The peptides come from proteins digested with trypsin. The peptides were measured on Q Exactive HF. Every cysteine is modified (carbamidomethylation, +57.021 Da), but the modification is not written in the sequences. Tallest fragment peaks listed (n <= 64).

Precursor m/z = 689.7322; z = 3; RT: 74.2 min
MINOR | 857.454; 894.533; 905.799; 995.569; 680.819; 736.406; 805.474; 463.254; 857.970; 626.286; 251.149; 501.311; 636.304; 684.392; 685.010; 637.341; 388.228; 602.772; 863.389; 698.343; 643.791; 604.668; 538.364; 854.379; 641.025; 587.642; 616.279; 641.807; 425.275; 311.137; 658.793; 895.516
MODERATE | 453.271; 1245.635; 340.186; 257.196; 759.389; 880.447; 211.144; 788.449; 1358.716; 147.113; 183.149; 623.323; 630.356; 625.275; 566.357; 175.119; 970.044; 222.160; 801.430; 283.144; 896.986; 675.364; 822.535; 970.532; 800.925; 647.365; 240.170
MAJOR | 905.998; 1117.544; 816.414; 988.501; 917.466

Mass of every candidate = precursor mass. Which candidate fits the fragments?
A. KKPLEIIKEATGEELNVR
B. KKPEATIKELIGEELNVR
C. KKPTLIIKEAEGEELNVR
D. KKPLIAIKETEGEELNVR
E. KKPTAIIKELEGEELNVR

Pick A, KKPLEIIKEATGEELNVR. b and y ions matched in the spectrum: 18 for A, 9 for B, 9 for C, 10 for D and 9 for E.

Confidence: 99%
Interpreted peaks:
- y(1), 175.119
- y(3), 388.228
- y(4), 501.311
- y(5), 630.356
- y(6), 759.389
- y(7), 816.414
- y(8), 917.466
- y(9), 988.501
- y(10), 1117.544
- y(11), 1245.635
- y(11) 2+, 623.323
- y(12), 1358.716
- y(13) 2+, 736.406
- y(14) 2+, 800.925
- y(16) 2+, 905.998
- y(17) 2+, 970.044
- b(2), 257.196
- b(7), 822.535
- y(16)-H2O 2+, 896.986
- b(2)-NH3, 240.170
- internal PL-CO, 183.149
- internal PL, 211.144
- internal PLE, 340.186
- internal PLEI, 453.271
- y(14) 2+ 13C, 801.430